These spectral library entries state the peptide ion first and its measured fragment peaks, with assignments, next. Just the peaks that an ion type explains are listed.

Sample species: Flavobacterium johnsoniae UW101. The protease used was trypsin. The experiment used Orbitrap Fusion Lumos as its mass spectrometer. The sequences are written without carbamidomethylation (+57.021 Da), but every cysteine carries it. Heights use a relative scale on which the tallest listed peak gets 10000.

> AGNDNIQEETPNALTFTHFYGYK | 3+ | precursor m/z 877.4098
212.10 = 5464 int. PN
230.08 = 2373 int. ND
243.11 = 1169 b3
258.11 = 1606 int. QE
283.14 = 4338 int. PNA
310.18 = 1272 y2
341.11 = 1061 b4-NH3
344.12 = 1088 int. NDN
358.14 = 1986 b4
367.20 = 2367 y3
369.14 = 1299 int. QEE-H2O
384.19 = 1292 int. TPNA
386.18 = 1160 int. FTH
387.15 = 1277 int. QEE
396.23 = 1427 int. PNAL
455.15 = 4856 b5-NH3
472.18 = 1653 b5
530.26 = 3584 y4
557.27 = 1261 a6
568.24 = 2042 b6-NH3
585.26 = 2296 b6
677.33 = 5117 y5
779.89 = 3848 y13++
814.39 = 4351 y6
915.44 = 4900 y7
1062.51 = 4744 y8
1145.54 = 1242 y9-H2O
1163.55 = 10000 y9
1276.64 = 4727 y10
1347.67 = 2070 y11
1348.68 = 2529 y11 isotope
1461.71 = 1958 y12
1558.77 = 6914 y13
Est. probability: 99%

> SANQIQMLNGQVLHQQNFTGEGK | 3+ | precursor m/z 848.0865
159.08 = 2482 b2
186.09 = 1621 int. AN
186.12 = 1393 y2-H2O
187.07 = 1147 int. GE
204.13 = 5630 y2
242.15 = 2367 int. QI
243.11 = 10000 int. NQ
273.12 = 2751 b3
350.22 = 1316 int. VLH
356.19 = 1499 int. NQI
373.19 = 2830 int. IQM
384.15 = 2449 b4-NH3
390.20 = 5669 y4
401.18 = 5952 b4
491.25 = 3462 y5
497.24 = 1870 b5-NH3
514.26 = 1969 b5
638.31 = 2140 y6
752.36 = 1971 y7
771.89 = 3721 y14++
828.91 = 1960 y15++
829.41 = 3027 y15++ isotope
880.42 = 1996 y8
885.45 = 3774 y16++
885.95 = 5083 y16++ isotope
950.97 = 3894 y17++
991.45 = 2394 y9-NH3
1005.99 = 1647 y18-H2O++
1006.49 = 8784 y18-NH3++
1008.48 = 2314 y9
1015.01 = 2490 y18++
1071.54 = 2433 y19++
1145.53 = 6924 y10
1258.62 = 4583 y11
1357.68 = 1981 y12
1358.69 = 2123 y12 isotope
1542.77 = 1768 y14
1656.81 = 2625 y15
Est. probability: 99%